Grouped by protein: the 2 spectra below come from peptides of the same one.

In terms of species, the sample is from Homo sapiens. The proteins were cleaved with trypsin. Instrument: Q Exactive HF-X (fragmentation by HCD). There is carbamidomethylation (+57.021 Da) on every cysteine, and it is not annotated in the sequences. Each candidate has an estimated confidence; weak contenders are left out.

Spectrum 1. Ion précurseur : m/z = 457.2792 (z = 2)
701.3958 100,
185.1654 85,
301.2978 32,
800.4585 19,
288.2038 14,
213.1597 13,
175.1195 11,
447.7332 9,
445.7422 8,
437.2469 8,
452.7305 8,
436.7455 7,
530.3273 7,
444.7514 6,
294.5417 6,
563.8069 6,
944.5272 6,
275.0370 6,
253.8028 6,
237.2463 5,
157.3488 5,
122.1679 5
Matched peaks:
y1 +R	175.1195
y2 +I	288.2038
y4 +LE	530.3273
y6 +GN	701.3958
y7 +V	800.4585
b2 +LV	213.1597
a2	185.1654
Peptide call: LVGNLEIR
How sure: near certain

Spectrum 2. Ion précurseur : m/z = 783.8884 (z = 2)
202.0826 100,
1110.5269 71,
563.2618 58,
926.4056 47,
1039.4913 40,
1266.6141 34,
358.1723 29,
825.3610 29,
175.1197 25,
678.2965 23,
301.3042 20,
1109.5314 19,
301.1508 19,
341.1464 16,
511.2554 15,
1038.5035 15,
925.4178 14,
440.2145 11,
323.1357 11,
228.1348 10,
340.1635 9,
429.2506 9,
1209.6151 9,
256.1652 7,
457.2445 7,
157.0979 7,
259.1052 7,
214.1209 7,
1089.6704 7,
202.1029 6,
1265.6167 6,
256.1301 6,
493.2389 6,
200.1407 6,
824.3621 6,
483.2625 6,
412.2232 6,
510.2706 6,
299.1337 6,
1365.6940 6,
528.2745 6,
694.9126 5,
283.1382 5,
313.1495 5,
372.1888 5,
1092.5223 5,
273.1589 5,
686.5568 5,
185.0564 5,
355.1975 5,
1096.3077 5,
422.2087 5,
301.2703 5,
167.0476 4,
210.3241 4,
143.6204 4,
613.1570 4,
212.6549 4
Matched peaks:
y1 +R	175.1197
y4 +CVE	563.2618
y5 +N[Deamidated]	678.2965
y6 +F	825.3610
y7 +T	926.4056
y8 +L	1039.4913
y9 +A	1110.5269
y11 +GV	1266.6141
y12 +V	1365.6940
b2 +SN	202.0826
b3 +V	301.1508
b4 +G	358.1723
b5 +V	457.2445
b6 +A	528.2745
y9-H2O	1092.5223
b2-NH3	185.0564
b3-H2O	283.1382
b4-H2O	340.1635
b4-NH3	341.1464
b5-NH3	440.2145
b6-H2O	510.2706
b6-NH3	511.2554
a3	273.1589
internal VG	157.0979
internal NV	214.1209
internal GVA	228.1348
internal VGV	256.1652
Peptide call: SNVGVALTFN[Deamidated]CVER
How sure: near certain

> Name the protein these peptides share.
Cartilage intermediate layer protein 1 (CILP, O75339).

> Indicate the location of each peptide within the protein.
LVGNLEIR (730-737), SNVGVALTFNCVER (1109-1122).

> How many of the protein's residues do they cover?
22 of 1184 residues; coverage 2%.